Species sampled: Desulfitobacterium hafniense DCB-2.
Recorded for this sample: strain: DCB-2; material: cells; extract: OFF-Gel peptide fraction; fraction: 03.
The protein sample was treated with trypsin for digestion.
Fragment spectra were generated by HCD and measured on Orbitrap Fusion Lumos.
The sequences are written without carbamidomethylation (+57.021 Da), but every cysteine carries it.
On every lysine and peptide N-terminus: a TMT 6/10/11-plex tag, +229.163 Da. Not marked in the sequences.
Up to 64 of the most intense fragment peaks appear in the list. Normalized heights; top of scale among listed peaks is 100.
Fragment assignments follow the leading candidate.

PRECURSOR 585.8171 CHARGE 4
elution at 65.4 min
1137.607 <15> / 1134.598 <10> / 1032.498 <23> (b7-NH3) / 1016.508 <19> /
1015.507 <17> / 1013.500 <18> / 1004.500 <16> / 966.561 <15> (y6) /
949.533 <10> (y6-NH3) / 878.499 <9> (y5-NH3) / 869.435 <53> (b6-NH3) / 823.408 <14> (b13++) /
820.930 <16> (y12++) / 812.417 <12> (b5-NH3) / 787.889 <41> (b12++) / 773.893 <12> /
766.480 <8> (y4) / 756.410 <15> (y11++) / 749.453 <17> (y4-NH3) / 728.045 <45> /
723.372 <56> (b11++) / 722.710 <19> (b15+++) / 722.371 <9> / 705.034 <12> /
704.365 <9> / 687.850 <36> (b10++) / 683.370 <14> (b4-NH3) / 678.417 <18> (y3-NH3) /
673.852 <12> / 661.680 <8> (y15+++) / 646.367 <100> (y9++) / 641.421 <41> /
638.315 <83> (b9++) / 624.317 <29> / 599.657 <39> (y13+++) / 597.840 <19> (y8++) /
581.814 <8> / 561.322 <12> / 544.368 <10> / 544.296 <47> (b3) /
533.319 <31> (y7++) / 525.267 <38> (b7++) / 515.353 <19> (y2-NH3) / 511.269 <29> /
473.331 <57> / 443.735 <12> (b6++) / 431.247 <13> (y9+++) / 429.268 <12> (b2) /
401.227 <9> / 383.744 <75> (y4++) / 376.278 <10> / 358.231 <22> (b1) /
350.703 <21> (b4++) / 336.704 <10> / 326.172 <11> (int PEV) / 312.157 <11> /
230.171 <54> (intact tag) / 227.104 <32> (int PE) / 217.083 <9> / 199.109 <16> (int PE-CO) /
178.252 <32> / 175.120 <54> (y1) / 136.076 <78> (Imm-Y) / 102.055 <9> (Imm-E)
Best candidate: QADREGYPEVAEAYKR
Chance of being right: 99%
PTMs: only the fixed ones | Formula: C97[13C]8H164N26[15N]2O32 | Calculated mass: 2339.2276 Da | Precursor error: +5.0 ppm | Bond coverage: 14 of 15 | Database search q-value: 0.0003 | Protein match: Rubrerythrin (Dhaf_4567, B8FWS0) | Location: 82-97 | Species: Desulfitobacterium hafniense | Neutral mass: 2339.239 Da | Order not shown by the fragments: Y14-K15